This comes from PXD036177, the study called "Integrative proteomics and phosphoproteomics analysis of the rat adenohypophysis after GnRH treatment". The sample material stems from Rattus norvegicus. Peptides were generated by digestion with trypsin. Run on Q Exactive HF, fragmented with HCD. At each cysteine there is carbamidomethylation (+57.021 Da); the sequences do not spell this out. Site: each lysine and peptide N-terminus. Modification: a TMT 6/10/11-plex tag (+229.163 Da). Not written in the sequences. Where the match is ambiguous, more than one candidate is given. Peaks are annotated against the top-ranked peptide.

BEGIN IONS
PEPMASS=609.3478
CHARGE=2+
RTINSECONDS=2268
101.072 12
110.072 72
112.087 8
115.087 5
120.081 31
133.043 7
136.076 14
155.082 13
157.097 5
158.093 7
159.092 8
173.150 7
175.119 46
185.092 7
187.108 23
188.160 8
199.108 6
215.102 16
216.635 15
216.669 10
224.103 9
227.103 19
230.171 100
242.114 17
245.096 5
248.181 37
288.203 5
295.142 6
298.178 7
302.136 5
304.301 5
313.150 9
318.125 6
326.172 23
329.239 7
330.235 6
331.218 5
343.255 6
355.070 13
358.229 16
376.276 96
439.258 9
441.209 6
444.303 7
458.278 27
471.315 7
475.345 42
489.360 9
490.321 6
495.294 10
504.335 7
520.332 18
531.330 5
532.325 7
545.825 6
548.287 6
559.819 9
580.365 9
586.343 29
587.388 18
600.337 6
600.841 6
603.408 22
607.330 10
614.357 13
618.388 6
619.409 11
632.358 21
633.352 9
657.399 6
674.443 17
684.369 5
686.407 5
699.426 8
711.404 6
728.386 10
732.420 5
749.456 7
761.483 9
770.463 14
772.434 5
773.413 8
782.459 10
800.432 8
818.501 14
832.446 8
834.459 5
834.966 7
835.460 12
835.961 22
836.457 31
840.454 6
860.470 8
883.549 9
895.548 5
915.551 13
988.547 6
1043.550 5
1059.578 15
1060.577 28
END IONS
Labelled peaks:
ion	m/z
Q immonium	101.072
R-NH3 immonium	112.087
C(cam) immonium	133.043
y1-NH3	158.093
y1	175.119
cleaved tag	230.171
y2-NH3	318.125
a1	330.235
b1	358.229
b2	471.315
b3	586.343
precursor-NH3^2	600.841
y5	632.358
b4	699.426
b5	770.463
y7	860.470
b6	883.549
Best match: QLDLALCR (0.90)
Calculated monoisotopic mass: 1216.6801 Da
Error: +0.8 ppm
Share of listed intensity explained: 23%
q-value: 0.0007
Precursor neutral mass: 1216.681 Da